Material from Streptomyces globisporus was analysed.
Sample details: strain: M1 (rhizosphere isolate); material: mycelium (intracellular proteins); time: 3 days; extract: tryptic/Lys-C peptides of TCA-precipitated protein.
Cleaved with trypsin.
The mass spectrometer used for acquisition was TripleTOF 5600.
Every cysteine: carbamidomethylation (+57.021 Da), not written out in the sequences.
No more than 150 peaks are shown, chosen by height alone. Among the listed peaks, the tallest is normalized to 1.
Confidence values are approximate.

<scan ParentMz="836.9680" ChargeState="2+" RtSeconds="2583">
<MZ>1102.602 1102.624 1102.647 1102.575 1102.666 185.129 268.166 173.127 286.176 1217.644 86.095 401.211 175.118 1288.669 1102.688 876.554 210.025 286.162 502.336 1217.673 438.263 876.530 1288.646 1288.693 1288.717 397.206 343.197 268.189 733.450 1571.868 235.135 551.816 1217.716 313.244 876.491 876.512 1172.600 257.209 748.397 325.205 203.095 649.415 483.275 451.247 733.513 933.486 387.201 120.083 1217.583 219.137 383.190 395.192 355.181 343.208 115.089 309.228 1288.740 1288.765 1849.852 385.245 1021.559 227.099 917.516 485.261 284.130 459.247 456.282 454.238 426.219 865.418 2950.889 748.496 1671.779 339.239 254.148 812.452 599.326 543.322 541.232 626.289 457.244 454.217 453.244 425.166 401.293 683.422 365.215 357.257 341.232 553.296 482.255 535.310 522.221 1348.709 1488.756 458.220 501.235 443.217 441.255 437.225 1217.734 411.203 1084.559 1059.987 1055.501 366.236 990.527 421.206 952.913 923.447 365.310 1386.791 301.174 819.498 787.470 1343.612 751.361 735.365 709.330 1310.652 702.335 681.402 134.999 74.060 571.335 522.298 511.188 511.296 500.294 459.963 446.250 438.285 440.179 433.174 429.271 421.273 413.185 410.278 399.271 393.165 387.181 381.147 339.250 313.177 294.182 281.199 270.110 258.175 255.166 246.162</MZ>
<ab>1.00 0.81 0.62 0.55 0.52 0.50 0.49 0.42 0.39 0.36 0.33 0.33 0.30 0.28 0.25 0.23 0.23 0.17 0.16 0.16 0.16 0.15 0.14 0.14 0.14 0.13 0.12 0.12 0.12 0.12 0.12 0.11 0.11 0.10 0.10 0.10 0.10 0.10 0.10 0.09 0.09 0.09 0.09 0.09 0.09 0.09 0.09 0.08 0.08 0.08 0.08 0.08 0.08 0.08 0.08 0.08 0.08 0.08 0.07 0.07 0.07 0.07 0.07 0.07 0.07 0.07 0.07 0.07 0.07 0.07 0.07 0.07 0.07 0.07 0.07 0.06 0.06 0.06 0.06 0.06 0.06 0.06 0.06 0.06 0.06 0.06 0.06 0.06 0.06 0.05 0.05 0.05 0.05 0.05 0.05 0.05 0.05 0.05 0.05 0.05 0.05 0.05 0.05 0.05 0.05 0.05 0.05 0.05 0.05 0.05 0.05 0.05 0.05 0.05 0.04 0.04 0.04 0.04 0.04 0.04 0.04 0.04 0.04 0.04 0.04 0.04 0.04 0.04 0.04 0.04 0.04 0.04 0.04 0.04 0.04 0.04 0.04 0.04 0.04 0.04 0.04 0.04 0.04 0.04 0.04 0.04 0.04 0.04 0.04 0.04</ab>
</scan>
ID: LATVADPEGAVFTIIR, 99%
Modified residues: none | Source protein: VOC domain-containing protein (SGL43_05134, A0ABM9H3C5) | Position in protein: 239-254 | Order not fixed by the main ion series: L1-A2, P7-E8, G9-F12
Labelled peaks:
m/z 74.060: T immonium
m/z 86.095: L/I immonium
m/z 120.083: F immonium
m/z 175.118: y1
m/z 185.129: b2
m/z 268.166: b3-H2O
m/z 286.176: b3
m/z 343.197: int(ATVA)
m/z 383.190: int(VADP)
m/z 385.245: b4
m/z 401.293: y3
m/z 456.282: b5
m/z 502.336: y4
m/z 551.816: y10(2+)
m/z 553.296: b6-H2O
m/z 876.530: y8
m/z 1102.624: y10
m/z 1217.644: y11
m/z 1288.693: y12